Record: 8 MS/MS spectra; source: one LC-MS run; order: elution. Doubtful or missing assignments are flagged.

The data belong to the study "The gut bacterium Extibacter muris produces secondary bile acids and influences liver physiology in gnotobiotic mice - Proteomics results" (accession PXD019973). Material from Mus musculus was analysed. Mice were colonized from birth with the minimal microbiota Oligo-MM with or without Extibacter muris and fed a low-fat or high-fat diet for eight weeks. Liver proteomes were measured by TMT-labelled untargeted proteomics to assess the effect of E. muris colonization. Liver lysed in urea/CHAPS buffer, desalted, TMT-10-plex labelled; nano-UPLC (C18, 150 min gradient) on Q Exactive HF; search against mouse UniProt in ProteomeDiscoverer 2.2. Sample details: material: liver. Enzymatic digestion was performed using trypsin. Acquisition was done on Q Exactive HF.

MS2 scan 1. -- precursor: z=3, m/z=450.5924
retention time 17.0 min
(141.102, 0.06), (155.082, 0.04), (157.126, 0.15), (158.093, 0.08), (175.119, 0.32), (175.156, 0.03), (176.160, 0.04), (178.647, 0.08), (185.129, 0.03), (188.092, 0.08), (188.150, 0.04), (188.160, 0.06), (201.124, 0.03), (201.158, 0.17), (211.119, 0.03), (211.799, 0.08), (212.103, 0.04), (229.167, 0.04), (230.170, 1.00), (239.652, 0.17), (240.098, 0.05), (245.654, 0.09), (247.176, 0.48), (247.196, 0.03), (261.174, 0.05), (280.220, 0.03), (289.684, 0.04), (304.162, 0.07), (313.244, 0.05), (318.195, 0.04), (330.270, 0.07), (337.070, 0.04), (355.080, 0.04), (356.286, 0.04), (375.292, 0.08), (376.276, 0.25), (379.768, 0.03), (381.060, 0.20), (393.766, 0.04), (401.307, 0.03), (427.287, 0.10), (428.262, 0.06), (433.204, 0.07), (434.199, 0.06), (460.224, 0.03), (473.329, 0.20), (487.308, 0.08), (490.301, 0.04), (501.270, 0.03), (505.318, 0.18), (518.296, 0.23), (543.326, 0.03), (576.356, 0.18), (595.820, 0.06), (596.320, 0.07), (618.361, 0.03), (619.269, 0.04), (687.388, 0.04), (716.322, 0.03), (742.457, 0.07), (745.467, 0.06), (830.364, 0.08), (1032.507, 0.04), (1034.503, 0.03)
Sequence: (+229.16)-K(+229.16)AQESGDR at M+1
How sure: 45%
Fragment annotation: 175.119 -> y1; 434.199 -> y4; 393.766 -> b3++; 158.093 -> y1-NH3; 230.170 -> cleaved tag

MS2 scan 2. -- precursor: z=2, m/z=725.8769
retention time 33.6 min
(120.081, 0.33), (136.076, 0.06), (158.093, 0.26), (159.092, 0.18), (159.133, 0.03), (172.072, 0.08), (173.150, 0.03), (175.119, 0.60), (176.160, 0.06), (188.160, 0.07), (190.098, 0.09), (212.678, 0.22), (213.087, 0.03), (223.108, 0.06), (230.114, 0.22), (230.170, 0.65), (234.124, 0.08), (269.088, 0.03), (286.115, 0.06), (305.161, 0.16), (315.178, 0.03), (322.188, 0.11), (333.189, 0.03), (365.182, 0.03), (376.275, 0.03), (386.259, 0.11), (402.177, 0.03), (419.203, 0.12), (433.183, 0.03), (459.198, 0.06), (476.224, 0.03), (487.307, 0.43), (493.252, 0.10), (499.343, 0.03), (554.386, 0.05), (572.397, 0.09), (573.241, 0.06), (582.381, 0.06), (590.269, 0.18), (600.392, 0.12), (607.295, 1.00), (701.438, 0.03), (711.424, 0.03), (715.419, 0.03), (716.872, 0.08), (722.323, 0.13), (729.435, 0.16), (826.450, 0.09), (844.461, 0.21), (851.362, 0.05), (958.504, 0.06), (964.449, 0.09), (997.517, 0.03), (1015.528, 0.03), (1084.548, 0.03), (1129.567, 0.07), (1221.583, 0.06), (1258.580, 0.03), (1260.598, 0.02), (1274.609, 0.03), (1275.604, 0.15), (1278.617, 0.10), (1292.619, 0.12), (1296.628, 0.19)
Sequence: EK(+229.16)IEDNGNFR
How sure: 99%
PTMs: a TMT 6/10/11-plex tag on K2
Formula: C59[13C]4H100N17[15N]O21
Theoretical neutral mass: 1449.7415 Da
Order taken from the database: E1-K2
Fragment annotation: 175.119 -> y1; 322.188 -> y2; 493.252 -> y4; 607.295 -> y5; 722.323 -> y6; 851.362 -> y7; 964.449 -> y8; 487.307 -> b2; 600.392 -> b3; 729.435 -> b4; 844.461 -> b5; 958.504 -> b6; 1015.528 -> b7; 1129.567 -> b8; 158.093 -> y1-NH3; 305.161 -> y2-NH3; 419.203 -> y3-NH3; 476.224 -> y4-NH3; 590.269 -> y5-NH3; 582.381 -> b3-H2O; 711.424 -> b4-H2O; 826.450 -> b5-H2O; 997.517 -> b7-H2O; 572.397 -> a3; 701.438 -> a4; 716.872 -> precursor-H2O++; 172.072 -> int(NG); 286.115 -> int(NGN); 433.183 -> int(NGNF); 715.419 -> int(K(+229.16)IED); 120.081 -> Imm-F; 230.170 -> cleaved tag

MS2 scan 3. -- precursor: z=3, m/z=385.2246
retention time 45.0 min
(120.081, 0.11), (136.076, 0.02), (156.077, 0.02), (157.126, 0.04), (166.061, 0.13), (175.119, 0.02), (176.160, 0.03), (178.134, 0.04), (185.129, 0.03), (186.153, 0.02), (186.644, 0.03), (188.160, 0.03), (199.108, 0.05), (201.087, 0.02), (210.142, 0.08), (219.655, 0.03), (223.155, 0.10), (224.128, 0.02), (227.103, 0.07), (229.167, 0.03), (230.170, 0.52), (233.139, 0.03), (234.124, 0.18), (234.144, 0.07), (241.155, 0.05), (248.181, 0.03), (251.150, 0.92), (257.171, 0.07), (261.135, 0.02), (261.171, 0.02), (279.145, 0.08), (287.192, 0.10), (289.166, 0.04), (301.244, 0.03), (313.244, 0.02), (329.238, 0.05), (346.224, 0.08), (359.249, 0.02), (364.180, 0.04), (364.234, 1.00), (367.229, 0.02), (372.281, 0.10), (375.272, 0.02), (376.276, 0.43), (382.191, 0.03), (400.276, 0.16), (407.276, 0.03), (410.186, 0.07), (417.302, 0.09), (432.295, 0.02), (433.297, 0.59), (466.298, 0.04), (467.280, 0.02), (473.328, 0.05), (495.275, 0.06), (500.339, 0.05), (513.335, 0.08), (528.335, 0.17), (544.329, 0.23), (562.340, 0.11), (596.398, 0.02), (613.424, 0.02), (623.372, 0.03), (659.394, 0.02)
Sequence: LHLMPEGK(+229.16)
How sure: 99%
PTMs: a TMT 6/10/11-plex tag on K8
Formula: C49[13C]4H89N12[15N]O13S
Theoretical neutral mass: 1152.6528 Da
From protein: Serine hydrolase BPHL (Bphl, Q8R164)
Residues: 264-271
Order taken from the database: L1-H2
Fragment annotation: 376.276 -> y1; 433.297 -> y2; 562.340 -> y3; 659.394 -> y4; 251.150 -> b2; 364.234 -> b3; 495.275 -> b4; 359.249 -> y1-NH3; 544.329 -> y3-H2O; 233.139 -> b2-H2O; 346.224 -> b3-H2O; 223.155 -> a2; 467.280 -> a4; 199.108 -> int(PE-CO); 227.103 -> int(PE); 382.191 -> int(HLM); 230.170 -> cleaved tag

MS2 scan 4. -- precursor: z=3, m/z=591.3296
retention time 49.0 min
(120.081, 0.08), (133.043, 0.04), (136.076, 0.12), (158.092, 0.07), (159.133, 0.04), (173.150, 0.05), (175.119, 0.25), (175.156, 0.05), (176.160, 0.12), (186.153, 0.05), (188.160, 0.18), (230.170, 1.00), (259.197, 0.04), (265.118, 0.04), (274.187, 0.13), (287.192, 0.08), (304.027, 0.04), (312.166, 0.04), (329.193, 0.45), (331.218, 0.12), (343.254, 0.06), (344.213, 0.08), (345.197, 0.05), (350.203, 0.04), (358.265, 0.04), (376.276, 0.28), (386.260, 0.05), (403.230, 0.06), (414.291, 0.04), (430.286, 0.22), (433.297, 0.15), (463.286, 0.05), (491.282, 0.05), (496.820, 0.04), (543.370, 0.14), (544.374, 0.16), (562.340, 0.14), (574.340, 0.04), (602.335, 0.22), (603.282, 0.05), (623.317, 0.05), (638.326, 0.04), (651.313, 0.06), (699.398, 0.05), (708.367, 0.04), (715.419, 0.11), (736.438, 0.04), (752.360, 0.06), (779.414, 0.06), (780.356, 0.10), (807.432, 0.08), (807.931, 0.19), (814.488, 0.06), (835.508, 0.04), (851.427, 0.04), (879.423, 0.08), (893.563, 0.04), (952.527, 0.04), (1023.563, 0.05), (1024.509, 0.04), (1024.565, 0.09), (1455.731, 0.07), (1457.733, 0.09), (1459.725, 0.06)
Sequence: (+229.16)-GGFC(+57.02)EVC(+57.02)K(+229.16)K(+229.16)
How sure: 90%
PTMs: a TMT 6/10/11-plex tag on the N-terminus, carbamidomethylation on C4, carbamidomethylation on C7, a TMT 6/10/11-plex tag on K8 and a TMT 6/10/11-plex tag on K9
Formula: C69[13C]12H133N16[15N]3O20S2
Theoretical neutral mass: 1770.9729 Da
From protein: Prosaposin (Psap, Q61207)
Residues: 439-447
Order taken from the database: C7-K8
Fragment annotation: 376.276 -> y1; 893.563 -> y3; 496.820 -> y4++; 287.192 -> b1; 344.213 -> b2; 491.282 -> b3; 651.313 -> b4; 780.356 -> b5; 879.423 -> b6; 358.265 -> y1-H2O; 259.197 -> a1; 463.286 -> a3; 623.317 -> a4; 752.360 -> a5; 851.427 -> a6; 120.081 -> Imm-F; 133.043 -> Imm-C(cam); 230.170 -> cleaved tag

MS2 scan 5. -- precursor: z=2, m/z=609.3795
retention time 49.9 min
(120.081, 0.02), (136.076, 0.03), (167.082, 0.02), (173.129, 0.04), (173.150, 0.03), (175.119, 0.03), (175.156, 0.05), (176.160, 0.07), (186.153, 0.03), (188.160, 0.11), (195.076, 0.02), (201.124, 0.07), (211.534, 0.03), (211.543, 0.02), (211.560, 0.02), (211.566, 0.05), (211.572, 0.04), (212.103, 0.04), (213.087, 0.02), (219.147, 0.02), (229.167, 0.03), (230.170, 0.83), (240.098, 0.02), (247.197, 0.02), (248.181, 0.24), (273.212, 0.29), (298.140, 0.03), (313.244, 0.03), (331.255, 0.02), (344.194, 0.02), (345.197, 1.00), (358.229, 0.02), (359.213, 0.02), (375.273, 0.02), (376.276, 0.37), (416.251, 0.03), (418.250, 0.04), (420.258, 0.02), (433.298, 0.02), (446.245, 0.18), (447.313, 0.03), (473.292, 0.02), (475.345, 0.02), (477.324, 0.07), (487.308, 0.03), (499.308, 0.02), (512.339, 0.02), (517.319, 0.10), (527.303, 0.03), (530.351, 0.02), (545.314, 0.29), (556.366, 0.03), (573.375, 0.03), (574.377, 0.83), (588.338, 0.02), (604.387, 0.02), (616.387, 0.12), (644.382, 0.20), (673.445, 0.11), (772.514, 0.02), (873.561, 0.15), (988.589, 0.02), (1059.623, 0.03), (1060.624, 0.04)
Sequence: (+229.16)-N(+0.98)TVVPTK(+229.16)
How sure: 99%
PTMs: a TMT 6/10/11-plex tag on the N-terminus, deamidation on N1 and a TMT 6/10/11-plex tag on K7
Formula: C49[13C]8H98N10[15N]2O16
Theoretical neutral mass: 1216.7433 Da
From protein: Endoplasmic reticulum chaperone BiP (Hspa5, P20029)
Residues: 441-447
Order taken from the database: none
Fragment annotation: 376.276 -> y1; 477.324 -> y2; 574.377 -> y3; 673.445 -> y4; 772.514 -> y5; 873.561 -> y6; 345.197 -> b1; 446.245 -> b2; 545.314 -> b3; 644.382 -> b4; 556.366 -> y3-H2O; 527.303 -> b3-H2O; 418.250 -> a2; 517.319 -> a3; 616.387 -> a4; 173.129 -> int(TV-CO); 201.124 -> int(TV); 230.170 -> cleaved tag

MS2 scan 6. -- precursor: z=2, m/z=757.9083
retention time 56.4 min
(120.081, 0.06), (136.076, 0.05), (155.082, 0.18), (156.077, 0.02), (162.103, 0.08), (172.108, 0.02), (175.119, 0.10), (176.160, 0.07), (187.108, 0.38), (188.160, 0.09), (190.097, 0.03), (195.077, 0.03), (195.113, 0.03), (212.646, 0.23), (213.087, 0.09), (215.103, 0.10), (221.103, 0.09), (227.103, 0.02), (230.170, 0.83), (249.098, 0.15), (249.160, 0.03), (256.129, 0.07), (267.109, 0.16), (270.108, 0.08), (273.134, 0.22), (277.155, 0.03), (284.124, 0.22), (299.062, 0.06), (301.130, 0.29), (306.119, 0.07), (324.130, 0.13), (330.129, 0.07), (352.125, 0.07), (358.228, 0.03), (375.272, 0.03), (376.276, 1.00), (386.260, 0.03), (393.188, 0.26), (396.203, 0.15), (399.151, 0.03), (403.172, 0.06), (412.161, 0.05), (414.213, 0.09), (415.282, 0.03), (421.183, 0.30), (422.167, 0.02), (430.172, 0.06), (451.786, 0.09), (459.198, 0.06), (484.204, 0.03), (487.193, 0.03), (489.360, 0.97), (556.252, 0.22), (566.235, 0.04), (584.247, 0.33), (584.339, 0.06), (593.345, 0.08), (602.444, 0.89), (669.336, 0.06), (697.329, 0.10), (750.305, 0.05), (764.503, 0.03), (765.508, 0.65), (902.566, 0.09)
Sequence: DVDPGEHYIIK(+229.16)
How sure: 99%
PTMs: a TMT 6/10/11-plex tag on K11
Formula: C66[13C]4H108N15[15N]O21
Theoretical neutral mass: 1513.7979 Da
From protein: Arginase-1 (Arg1, Q61176)
Residues: 181-191
Order taken from the database: D1-V2, P4-G5
Fragment annotation: 376.276 -> y1; 489.360 -> y2; 602.444 -> y3; 765.508 -> y4; 902.566 -> y5; 451.786 -> y5++; 593.345 -> y8++; 215.103 -> b2; 330.129 -> b3; 484.204 -> b5; 750.305 -> b7; 584.339 -> y8-H2O++; 187.108 -> a2; 155.082 -> int(PG); 213.087 -> int(DP); 249.098 -> int(EH-H2O); 249.160 -> int(YI-CO); 267.109 -> int(EH); 270.108 -> int(DPG); 273.134 -> int(HY-CO); 277.155 -> int(YI); 284.124 -> int(PGE); 301.130 -> int(HY); 306.119 -> int(GEH-H2O); 324.130 -> int(GEH); 399.151 -> int(DPGE); 412.161 -> int(EHY-H2O); 414.213 -> int(HYI); 421.183 -> int(PGEH); 430.172 -> int(EHY); 487.193 -> int(GEHY); 584.247 -> int(PGEHY); 697.329 -> int(PGEHYI); 136.076 -> Imm-Y; 230.170 -> cleaved tag

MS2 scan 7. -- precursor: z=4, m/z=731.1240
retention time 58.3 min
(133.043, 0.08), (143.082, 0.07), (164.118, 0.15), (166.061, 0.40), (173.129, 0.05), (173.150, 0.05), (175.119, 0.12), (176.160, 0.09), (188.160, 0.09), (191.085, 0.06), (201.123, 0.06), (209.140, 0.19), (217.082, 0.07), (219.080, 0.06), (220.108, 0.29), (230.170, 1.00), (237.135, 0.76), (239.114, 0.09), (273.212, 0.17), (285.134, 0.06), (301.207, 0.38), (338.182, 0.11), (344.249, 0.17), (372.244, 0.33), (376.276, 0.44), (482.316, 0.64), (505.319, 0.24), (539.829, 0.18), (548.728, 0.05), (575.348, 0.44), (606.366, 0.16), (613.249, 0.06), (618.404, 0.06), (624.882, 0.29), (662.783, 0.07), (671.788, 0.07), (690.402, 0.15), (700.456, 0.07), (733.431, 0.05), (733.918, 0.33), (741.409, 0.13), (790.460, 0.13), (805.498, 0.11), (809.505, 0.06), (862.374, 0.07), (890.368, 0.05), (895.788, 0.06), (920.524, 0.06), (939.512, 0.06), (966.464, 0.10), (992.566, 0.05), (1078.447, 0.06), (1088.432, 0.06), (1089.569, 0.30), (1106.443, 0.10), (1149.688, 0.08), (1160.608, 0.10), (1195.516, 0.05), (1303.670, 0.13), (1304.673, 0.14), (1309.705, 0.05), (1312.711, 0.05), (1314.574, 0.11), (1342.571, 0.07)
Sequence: VHTVRDEEC(+57.02)SELSMVADK(+229.16)TEK(+229.16)
How sure: 99%
PTMs: carbamidomethylation on C9, a TMT 6/10/11-plex tag on K18 and a TMT 6/10/11-plex tag on K21
Formula: C116[13C]8H207N31[15N]2O43S2
Theoretical neutral mass: 2920.4676 Da
Order taken from the database: V1-H2, V4-E8, C9-E11
Fragment annotation: 376.276 -> y1; 505.319 -> y2; 606.366 -> y3; 482.316 -> y4++; 539.829 -> y5++; 1149.688 -> y6; 575.348 -> y6++; 624.882 -> y7++; 690.402 -> y8++; 733.918 -> y9++; 790.460 -> y10++; 895.788 -> y19+++; 237.135 -> b2; 338.182 -> b3; 966.464 -> b8; 1342.571 -> b11; 671.788 -> b11++; 1195.516 -> b10-H2O; 662.783 -> b11-H2O++; 209.140 -> a2; 1314.574 -> a11; 173.129 -> int(TV-CO); 191.085 -> int(SM-CO); 201.123 -> int(TV); 217.082 -> int(SE); 219.080 -> int(SM); 239.114 -> int(HT); 133.043 -> Imm-C(cam); 230.170 -> cleaved tag

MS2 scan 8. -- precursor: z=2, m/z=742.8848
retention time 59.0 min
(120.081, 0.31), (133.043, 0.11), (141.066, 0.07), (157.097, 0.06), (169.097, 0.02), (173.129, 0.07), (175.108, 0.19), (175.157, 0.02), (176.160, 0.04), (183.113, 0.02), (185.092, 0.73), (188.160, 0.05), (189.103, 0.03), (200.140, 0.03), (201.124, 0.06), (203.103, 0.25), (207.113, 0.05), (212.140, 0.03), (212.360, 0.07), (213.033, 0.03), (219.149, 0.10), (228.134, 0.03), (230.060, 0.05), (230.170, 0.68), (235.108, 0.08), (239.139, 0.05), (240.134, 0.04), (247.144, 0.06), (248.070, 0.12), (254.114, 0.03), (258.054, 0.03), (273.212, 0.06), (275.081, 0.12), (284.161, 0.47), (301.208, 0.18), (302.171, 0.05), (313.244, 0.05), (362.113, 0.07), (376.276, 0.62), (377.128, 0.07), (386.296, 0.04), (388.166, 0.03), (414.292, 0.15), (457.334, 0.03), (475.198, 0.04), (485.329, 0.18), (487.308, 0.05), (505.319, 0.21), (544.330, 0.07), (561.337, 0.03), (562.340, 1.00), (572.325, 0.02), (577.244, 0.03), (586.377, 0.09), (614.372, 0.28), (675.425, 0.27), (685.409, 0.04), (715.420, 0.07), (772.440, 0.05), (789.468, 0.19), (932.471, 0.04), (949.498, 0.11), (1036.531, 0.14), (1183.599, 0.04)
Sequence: TTVFSC(+57.02)NLGEK(+229.16)
How sure: 99%
PTMs: carbamidomethylation on C6 and a TMT 6/10/11-plex tag on K11
Formula: C61[13C]4H106N15[15N]O21S
Theoretical neutral mass: 1483.7544 Da
From protein: Fatty acid-binding protein 5 (Fabp5, Q05816)
Residues: 62-72
Order taken from the database: none
Fragment annotation: 376.276 -> y1; 505.319 -> y2; 562.340 -> y3; 675.425 -> y4; 789.468 -> y5; 949.498 -> y6; 1036.531 -> y7; 1183.599 -> y8; 203.103 -> b2; 302.171 -> b3; 487.308 -> y2-H2O; 544.330 -> y3-H2O; 772.440 -> y5-NH3; 932.471 -> y6-NH3; 185.092 -> b2-H2O; 284.161 -> b3-H2O; 175.108 -> a2; 173.129 -> int(TV-CO); 183.113 -> int(TV-H2O); 200.140 -> int(NL-CO); 201.124 -> int(TV); 207.113 -> int(FS-CO); 219.149 -> int(VF-CO); 228.134 -> int(NL); 230.060 -> int(SC(+57.02)-H2O); 235.108 -> int(FS); 247.144 -> int(VF); 248.070 -> int(SC(+57.02)); 275.081 -> int(C(+57.02)N); 362.113 -> int(SC(+57.02)N); 388.166 -> int(C(+57.02)NL); 475.198 -> int(SC(+57.02)NL); 120.081 -> Imm-F; 133.043 -> Imm-C(cam); 230.170 -> cleaved tag